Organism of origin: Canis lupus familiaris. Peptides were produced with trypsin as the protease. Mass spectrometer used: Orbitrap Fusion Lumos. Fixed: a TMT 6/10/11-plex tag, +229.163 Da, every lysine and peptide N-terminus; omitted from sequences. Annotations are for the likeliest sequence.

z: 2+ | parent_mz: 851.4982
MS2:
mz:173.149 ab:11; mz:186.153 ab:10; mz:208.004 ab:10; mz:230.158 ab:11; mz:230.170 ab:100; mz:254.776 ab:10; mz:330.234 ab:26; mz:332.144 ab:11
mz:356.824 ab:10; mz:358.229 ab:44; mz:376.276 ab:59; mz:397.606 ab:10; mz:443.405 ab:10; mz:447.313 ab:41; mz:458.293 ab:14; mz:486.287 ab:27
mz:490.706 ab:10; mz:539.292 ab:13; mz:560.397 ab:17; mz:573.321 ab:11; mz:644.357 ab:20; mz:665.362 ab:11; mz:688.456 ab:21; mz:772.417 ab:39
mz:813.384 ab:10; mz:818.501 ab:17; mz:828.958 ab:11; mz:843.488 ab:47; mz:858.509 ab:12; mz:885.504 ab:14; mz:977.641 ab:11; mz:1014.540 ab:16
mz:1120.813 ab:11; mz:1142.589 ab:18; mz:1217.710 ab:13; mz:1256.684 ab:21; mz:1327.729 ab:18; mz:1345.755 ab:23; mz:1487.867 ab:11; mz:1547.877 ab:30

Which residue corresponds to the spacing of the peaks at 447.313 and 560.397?
Between the peaks lies a gap of 113.084, matching leucine or isoleucine (L/I), for which the residue mass is 113.084.

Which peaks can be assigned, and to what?
230.170 intact tag | 376.276 y1 | 358.229 b1 | 447.313 y2 | 772.417 b5 | 486.287 b2 | 330.234 a1 | 688.456 y4 | 644.357 b4 | 560.397 y3 | 1014.540 b7 | 885.504 b6 | 458.293 a2 | 573.321 b3

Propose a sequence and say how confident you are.
QQSAQLEQLAK (99%)

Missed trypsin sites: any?
None present.

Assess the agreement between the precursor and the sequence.
The error is -0.5 ppm relative to the theoretical m/z of 851.4986.

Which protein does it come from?
FYVE and coiled-coil domain-containing protein 1 (FYCO1, A0A8C0PS44), residues 423 to 433 (other genes whose proteins hold it: 2).